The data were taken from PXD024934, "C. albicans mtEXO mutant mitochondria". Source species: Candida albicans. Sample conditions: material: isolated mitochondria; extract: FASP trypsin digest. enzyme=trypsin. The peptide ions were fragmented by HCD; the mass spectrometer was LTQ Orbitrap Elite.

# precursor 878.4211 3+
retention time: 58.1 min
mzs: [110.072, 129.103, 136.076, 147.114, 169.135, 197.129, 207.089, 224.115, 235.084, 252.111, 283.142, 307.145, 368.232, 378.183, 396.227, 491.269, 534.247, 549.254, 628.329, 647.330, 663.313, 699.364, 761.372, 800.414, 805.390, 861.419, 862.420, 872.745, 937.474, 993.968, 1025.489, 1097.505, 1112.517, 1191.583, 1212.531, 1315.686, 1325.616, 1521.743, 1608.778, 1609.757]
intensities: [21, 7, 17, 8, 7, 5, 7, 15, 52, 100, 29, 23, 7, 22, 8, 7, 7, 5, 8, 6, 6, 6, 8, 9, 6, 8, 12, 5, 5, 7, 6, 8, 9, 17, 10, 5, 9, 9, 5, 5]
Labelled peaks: y1 at 147.114, y2 at 307.145, y3 at 378.183, y4 at 491.269, y5 at 628.329, y6 at 699.364, y7 at 800.414, y8 at 937.474, y9 at 1097.505, y9++ at 549.254, y10 at 1212.531, y11 at 1325.616, y11++ at 663.313, y13 at 1521.743, y13++ at 761.372, y14 at 1608.778, y18++ at 993.968, y22++ at 1191.583, b2 at 252.111, b5 at 534.247, b6 at 647.330, b9 at 862.420, b10 at 1025.489, b11 at 1112.517, y1-H2O at 129.103, b2-NH3 at 235.084, a2 at 224.115, parent-NH3+++ at 872.745, internal PV-CO at 169.135, internal PV at 197.129, internal PGQ at 283.142, internal PGQI at 396.227, immonium H at 110.072, immonium Y at 136.076
Ranked matches:
1. NHPGQISAGYSPVLDC(cam)HTAHIAC(cam)K, probability 99%
PTMs: carbamidomethylation on C16 and carbamidomethylation on C23
Molecular formula: C112H173N35O35S2
Precursor mass error: +5.3 ppm
Matched intensity: 93%
Cleavages seen: 17 of 23
Protein: Elongation factor 1-alpha 1 (TEF1, P0CY35)
Residues: 346-369